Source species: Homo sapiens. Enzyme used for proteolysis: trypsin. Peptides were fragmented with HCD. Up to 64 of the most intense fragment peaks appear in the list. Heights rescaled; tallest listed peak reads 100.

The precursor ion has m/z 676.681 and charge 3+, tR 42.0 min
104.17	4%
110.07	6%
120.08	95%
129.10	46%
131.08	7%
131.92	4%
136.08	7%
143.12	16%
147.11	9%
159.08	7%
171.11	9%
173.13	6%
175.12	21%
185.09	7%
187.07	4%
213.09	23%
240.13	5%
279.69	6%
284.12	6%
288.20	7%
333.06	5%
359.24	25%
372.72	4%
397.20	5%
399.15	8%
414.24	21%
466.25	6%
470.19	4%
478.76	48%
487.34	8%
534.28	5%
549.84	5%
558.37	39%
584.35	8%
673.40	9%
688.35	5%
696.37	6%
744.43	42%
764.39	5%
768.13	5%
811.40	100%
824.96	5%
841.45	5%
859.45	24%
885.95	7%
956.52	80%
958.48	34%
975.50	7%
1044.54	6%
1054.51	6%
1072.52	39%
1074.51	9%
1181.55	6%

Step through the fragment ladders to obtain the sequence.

Precursor (3+) at m/z 676.681: neutral mass 2027.021 Da.

y ladder (C-terminus first), start = water + proton (19.018):
y1 175.12: +156.10 = R
y2 288.20: +113.08 = L/I
y3 359.24: +71.04 = A
y4 487.34: +128.10 = K
y5 558.37: +71.03 = A
y6 673.40: +115.03 = D
y7 744.43: +71.03 = A
y8 859.45: +115.02 = D
y9 956.52: +97.07 = P
Last y ion to whole peptide (MH+): 1071.51 = an unread stretch

b series, read from the N-terminus, starting from a proton (1.007):
b2 159.08: +158.07 = maybe A + S, or G + T; order not shown
b4 414.24: +255.16 = maybe R + V; order not shown
b(n) 696.37: +282.13 = an unread stretch
b(n) 811.40: +115.03 = D
b(n) 958.48: +147.08 = F
b(n) 1072.52: +114.04 = N

These steps get as far as [158.07 Da][255.16 Da][282.13 Da]DFNPDADAKALR, leaving the gaps open. I and L are not distinguished.

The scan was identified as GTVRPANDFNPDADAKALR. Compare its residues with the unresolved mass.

GT weighs 158.069, for the gap of 158.07.
VR weighs 255.170, for the gap of 255.16.
PAN weighs 282.133, for the gap of 282.13.
Whole peptide: calculated 2027.018 Da, measured 2027.021.

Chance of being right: 99%
Annotation:
b8+ 811.40
immonium F 120.08
y9+ 956.52
y9++ 478.76
y7+ 744.43
b10+ 1072.52
y5+ 558.37
b9+ 958.48
y3+ 359.24
y8+ 859.45
int(PD) 213.09
b4+ 414.24
y1+ 175.12
y6+ 673.40
y4+ 487.34
int(PDAD) 399.15
b2+ 159.08
int(PD-CO) 185.09
a2+ 131.08
y16++ 885.95
y2+ 288.20
b7+ 696.37
int(PDA) 284.12
y5++ 279.69
b10-H2O+ 1054.51
y8-H2O+ 841.45
b3-H2O+ 240.13
b8-H2O++ 397.20
int(PDADA) 470.19
y7++ 372.72
int(DA) 187.07